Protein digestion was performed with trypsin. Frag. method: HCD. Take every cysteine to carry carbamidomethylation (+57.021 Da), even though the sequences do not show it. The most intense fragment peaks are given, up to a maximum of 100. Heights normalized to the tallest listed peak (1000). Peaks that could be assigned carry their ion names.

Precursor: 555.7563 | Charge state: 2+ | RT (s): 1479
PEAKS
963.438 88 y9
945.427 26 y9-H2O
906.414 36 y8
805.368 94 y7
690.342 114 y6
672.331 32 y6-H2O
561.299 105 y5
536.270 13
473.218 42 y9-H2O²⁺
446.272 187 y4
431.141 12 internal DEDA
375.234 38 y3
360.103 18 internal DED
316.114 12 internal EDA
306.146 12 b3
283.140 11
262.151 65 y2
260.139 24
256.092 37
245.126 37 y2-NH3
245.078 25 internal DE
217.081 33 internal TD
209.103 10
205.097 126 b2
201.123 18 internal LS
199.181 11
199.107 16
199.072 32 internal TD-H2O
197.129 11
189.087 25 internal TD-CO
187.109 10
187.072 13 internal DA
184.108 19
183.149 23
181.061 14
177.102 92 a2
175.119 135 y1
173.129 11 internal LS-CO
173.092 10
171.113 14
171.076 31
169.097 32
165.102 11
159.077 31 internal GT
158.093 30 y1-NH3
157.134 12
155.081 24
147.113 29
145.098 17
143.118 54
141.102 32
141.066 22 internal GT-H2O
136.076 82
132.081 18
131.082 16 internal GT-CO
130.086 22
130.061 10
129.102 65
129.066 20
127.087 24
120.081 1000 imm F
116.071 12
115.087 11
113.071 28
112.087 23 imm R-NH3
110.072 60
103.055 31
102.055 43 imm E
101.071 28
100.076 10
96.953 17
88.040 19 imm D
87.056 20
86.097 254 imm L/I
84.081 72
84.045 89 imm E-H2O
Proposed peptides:
1) FGTDEDALSR (0.99)
Modified residues: none
Molecular formula: C46H71N13O19
Monoisotopic mass: 1109.4989 Da
Backbone bonds with an ion: 9 of 9
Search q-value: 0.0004
Residues whose order the peaks leave open: none